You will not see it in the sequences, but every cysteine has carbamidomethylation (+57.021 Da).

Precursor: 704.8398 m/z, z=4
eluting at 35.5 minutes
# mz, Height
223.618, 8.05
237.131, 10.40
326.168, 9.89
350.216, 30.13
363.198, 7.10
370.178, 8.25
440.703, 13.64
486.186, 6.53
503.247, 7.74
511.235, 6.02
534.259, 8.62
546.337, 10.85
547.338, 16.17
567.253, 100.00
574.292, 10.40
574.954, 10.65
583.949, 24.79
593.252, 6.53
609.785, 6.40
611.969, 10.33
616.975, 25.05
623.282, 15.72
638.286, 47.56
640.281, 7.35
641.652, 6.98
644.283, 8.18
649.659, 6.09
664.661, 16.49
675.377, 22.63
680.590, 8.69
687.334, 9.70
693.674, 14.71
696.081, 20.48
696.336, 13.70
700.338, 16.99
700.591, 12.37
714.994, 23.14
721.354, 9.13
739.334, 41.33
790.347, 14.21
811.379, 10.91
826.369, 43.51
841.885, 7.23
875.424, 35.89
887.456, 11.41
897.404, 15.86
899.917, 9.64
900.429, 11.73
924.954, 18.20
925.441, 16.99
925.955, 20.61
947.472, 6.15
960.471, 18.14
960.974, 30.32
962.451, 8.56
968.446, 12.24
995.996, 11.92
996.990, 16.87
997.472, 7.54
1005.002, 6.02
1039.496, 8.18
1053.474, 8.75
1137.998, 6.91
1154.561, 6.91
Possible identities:
1) VHIPVEPDMGNFRQEVAASTAGM[Oxidation]STR: 99%
Theoretical neutral mass: 2815.3381 Da
Matched intensity: 60%
Backbone bonds with an ion: 14 of 25
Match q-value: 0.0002
From protein: Tapemeasure protein (22, Q9B099)
Residues: 37-62
Observed mass: 2815.330 Da
Fragment assignments: 567.253 -> y5, 638.286 -> y6, 826.369 -> y8, 739.334 -> y7, 875.424 -> b15(2+), 960.974 -> b17(2+) isotope, 350.216 -> b3, 616.975 -> b16(3+), 583.949 -> b15(3+), 675.377 -> b6, 924.954 -> b16(2+), 960.471 -> b17(2+), 700.338 -> prec-H2O(4+), 897.404 -> y9, 700.591 -> prec-NH3(4+), 968.446 -> y10, 995.996 -> b18(2+), 887.456 -> b8, 546.337 -> b5, 237.131 -> b2, 574.292 -> y6-CH4SO, 326.168 -> int PVE, 899.917 -> y17(2+), 534.259 -> y11(2+), 370.178 -> y7(2+), 1039.496 -> b19(2+), 363.198 -> y3

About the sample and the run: Species of origin: Mycobacterium phage Bxb1. Enzyme used for proteolysis: trypsin. The mass spectrometer used for acquisition was timsTOF Pro 2.